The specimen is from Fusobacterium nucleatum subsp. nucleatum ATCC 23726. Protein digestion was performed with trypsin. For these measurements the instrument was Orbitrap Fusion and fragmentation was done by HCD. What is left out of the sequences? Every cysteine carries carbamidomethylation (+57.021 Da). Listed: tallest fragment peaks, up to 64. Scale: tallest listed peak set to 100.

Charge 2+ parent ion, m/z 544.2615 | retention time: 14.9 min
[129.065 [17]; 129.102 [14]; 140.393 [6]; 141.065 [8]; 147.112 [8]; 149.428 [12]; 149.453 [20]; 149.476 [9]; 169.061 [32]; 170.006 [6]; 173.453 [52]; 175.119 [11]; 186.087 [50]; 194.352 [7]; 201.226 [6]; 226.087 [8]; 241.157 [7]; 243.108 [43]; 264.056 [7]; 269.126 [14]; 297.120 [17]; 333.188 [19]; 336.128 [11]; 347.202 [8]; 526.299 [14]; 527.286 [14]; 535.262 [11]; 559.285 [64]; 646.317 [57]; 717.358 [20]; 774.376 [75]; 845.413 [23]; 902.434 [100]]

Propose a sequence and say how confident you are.
GQGAGASPETGR
Probability correct: 99%
Close rivals: none close

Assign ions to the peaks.
int GA at 129.065 | b2-NH3 at 169.061 | y1 at 175.119 | b2 at 186.087 | b3 at 243.108 | b4-NH3 at 297.120 | y3 at 333.188 | y5 at 559.285 | y6 at 646.317 | y7 at 717.358 | y8 at 774.376 | y9 at 845.413 | y10 at 902.434